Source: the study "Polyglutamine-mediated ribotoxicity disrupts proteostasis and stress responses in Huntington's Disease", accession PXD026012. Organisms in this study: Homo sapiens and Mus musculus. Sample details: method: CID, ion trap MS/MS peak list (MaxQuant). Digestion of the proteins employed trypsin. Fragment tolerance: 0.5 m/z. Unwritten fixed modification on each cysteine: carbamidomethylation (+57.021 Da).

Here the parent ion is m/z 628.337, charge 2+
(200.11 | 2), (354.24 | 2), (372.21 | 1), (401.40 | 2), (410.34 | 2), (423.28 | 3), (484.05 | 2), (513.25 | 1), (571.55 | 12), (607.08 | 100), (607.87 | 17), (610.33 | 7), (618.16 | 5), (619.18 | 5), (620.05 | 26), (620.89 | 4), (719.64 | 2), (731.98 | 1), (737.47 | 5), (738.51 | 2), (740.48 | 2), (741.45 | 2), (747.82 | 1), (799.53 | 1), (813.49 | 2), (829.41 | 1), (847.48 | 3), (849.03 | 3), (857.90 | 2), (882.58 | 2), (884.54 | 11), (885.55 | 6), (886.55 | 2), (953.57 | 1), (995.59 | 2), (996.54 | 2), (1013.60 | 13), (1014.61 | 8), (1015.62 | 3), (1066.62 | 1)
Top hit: [Carbamyl]-AKEFTNVYIK
Match probability: 85%
Mods: carbamylation on the N-terminus
Elemental formula: C58H90N14O17
Calculated monoisotopic mass: 1254.6608 Da
Explained intensity: 24%
Backbone bonds with an ion: 5 of 9
Measured neutral mass: 1254.659 Da
Stretches of unproven order: T5-V7, Y8-K10
Identified fragments:
(200.11 | 2) "?", (354.24 | 2) "b3-H2O+", (372.21 | 1) "b3+", (401.40 | 2) "?", (410.34 | 2) "?", (423.28 | 3) "y3+", (484.05 | 2) "?", (513.25 | 1) "?", (571.55 | 12) "y9++", (607.08 | 100) "?", (607.87 | 17) "?", (610.33 | 7) "?", (618.16 | 5) "?", (619.18 | 5) "?", (620.05 | 26) "?", (620.89 | 4) "?", (719.64 | 2) "?", (731.98 | 1) "?", (737.47 | 5) "y6+", (738.51 | 2) "y6+ isotope", (740.48 | 2) "?", (741.45 | 2) "?", (747.82 | 1) "?", (799.53 | 1) "?", (813.49 | 2) "?", (829.41 | 1) "?", (847.48 | 3) "?", (849.03 | 3) "?", (857.90 | 2) "?", (882.58 | 2) "?", (884.54 | 11) "y7+", (885.55 | 6) "y7+ isotope", (886.55 | 2) "?", (953.57 | 1) "?", (995.59 | 2) "y8-H2O+", (996.54 | 2) "?", (1013.60 | 13) "y8+", (1014.61 | 8) "y8+ isotope", (1015.62 | 3) "?", (1066.62 | 1) "?"